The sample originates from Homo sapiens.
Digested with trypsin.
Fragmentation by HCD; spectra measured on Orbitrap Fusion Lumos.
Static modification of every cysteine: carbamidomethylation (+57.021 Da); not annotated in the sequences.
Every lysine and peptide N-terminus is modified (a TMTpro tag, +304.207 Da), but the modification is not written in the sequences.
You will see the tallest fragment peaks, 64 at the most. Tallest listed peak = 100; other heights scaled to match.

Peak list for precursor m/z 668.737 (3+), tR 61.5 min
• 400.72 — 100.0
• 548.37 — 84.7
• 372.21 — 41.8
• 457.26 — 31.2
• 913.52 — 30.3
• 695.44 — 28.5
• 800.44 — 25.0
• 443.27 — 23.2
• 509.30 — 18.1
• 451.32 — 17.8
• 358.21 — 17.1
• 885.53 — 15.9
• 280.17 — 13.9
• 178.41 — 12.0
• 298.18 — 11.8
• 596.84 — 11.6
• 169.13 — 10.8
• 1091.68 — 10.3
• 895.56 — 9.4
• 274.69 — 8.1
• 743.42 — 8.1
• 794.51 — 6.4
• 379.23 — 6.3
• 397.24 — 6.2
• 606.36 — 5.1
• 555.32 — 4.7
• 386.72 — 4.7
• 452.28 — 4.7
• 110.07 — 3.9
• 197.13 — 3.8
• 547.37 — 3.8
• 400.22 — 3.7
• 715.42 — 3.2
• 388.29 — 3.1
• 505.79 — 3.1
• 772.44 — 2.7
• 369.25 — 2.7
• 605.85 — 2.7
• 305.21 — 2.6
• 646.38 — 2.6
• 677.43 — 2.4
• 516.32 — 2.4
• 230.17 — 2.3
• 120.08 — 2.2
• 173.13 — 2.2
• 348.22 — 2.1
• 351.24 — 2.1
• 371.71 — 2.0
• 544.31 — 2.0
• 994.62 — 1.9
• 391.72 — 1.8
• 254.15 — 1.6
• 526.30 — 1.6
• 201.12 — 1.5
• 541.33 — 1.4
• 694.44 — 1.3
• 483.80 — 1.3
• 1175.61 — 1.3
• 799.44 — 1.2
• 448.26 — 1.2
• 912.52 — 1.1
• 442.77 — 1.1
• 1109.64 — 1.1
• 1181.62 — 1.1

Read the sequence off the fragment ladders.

At charge 3+, a precursor m/z of 668.737 gives a neutral mass of 2003.189 Da.

Series: y; read from: C-terminus; start: water plus a proton (19.018):
y1 451.32: +432.30 = K(+304.21)
y2 548.37: +97.05 = P
y3 695.44: +147.07 = F
y4 794.51: +99.07 = V
y5 895.56: +101.05 = T
y6 994.62: +99.06 = V
y7 1091.68: +97.06 = P
Difference between MH+ and the last y ion: 912.52 = unidentified residues

Start at 1.007 (a proton) and follow the b series from the N-terminus:
b1 452.28: +451.27 = F with the terminal +304.21
b2 509.30: +57.02 = G
b3 606.36: +97.06 = P
b4 743.42: +137.06 = H
b5 800.44: +57.02 = G
b6 913.52: +113.08 = L/I
b8 1109.64: +196.12 = maybe P + V; order not shown

The peptide assignment is FGPHGIPVTVFPK, for which the calculated mass is 2003.185 Da. The ladders do not distinguish L from I.

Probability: 99%
Peak labels: imm H = 110.07; imm F = 120.08; internal-PV-CO = 169.13; internal-VT-CO = 173.13; internal-PV = 197.13; internal-VT = 201.12; y(2)++ = 274.69; internal-PVT-H2O = 280.17; internal-PVT = 298.18; tag ion = 305.21; y(3)++ = 348.22; b(4)++ = 372.21; b(5)-H2O++ = 391.72; internal-PVTV = 397.24; b(5)++ = 400.72; b(6)-H2O++ = 448.26; y(1) = 451.32; b(1) = 452.28; b(6)++ = 457.26; b(7)++ = 505.79; b(2) = 509.30; internal-PVTVF = 544.31; y(2) = 548.37; b(8)++ = 555.32; b(9)-H2O++ = 596.84; b(9)++ = 605.85; b(3) = 606.36; b(10)-H2O++ = 646.38; y(3)-H2O = 677.43; y(3) = 695.44; a(4) = 715.42; b(4) = 743.42; a(5) = 772.44; y(4) = 794.51; b(5) = 800.44; a(6) = 885.53; y(5) = 895.56; b(6) = 913.52; y(6) = 994.62; y(7) = 1091.68; b(8) = 1109.64